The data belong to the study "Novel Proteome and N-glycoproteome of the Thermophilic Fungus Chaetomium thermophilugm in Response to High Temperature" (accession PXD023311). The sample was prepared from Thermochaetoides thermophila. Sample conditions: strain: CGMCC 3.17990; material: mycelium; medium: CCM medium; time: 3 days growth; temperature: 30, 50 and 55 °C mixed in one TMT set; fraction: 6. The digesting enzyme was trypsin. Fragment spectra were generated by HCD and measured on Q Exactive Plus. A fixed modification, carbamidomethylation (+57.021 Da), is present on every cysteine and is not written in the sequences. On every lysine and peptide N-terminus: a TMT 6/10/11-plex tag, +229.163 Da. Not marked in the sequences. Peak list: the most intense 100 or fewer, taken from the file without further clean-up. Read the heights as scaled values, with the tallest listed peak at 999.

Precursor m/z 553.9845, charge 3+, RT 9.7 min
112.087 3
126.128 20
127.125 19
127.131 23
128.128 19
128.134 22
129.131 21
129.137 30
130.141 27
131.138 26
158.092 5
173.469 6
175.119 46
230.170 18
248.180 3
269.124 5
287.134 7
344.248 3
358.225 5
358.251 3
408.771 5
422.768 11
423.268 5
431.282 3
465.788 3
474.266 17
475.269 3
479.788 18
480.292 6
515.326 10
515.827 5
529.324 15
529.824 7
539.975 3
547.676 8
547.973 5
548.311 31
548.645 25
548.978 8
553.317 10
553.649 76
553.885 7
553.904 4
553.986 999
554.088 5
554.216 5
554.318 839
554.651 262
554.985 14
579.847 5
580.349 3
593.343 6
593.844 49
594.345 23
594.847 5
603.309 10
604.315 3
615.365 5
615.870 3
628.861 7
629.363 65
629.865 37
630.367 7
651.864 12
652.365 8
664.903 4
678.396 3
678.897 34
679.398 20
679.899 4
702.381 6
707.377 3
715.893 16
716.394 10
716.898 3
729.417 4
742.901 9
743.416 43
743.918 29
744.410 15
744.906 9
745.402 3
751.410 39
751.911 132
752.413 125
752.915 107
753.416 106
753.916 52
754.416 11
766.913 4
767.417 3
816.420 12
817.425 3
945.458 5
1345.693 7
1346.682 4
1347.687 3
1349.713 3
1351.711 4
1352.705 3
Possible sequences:
  QKENVEAVER, probability 99%
Modified residues: only the fixed ones
Elemental formula: C65[13C]8H124N18[15N]2O23
Bond coverage: 9 of 9
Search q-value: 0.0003
Organism: Chaetomium thermophilum
What each peak is:
Imm-R-NH3	112.087
reporter ion	126.128
reporter ion	127.125
reporter ion	127.131
reporter ion	128.128
reporter ion	128.134
reporter ion	129.131
reporter ion	129.137
reporter ion	130.141
reporter ion	131.138
y1-NH3	158.092
y1	175.119
intact tag	230.170
y2-NH3	287.134
b1	358.225
b3(2+)	422.768
b3(2+) M+1	423.268
y4	474.266
y4 M+1	475.269
b4(2+)	479.788
b4(2+) M+1	480.292
b5(2+)	529.324
b5(2+) M+1	529.824
prec-NH3(3+)	548.311
prec-NH3(3+) M+1	548.645
prec-NH3(3+) M+2	548.978
prec(3+)	553.986
prec(3+) M+1	554.318
prec(3+) M+2	554.651
prec(3+) M+3	554.985
b6(2+)	593.844
b6(2+) M+1	594.345
b6(2+) M+2	594.847
y5	603.309
y5 M+1	604.315
b7(2+)	629.363
b7(2+) M+1	629.865
b7(2+) M+2	630.367
y9(2+)	651.864
y9(2+) M+1	652.365
b8(2+)	678.897
b8(2+) M+1	679.398
b8(2+) M+2	679.899
y6	702.381
b9(2+)	743.416
b9(2+) M+1	743.918
y7	816.420
y7 M+1	817.425
y8	945.458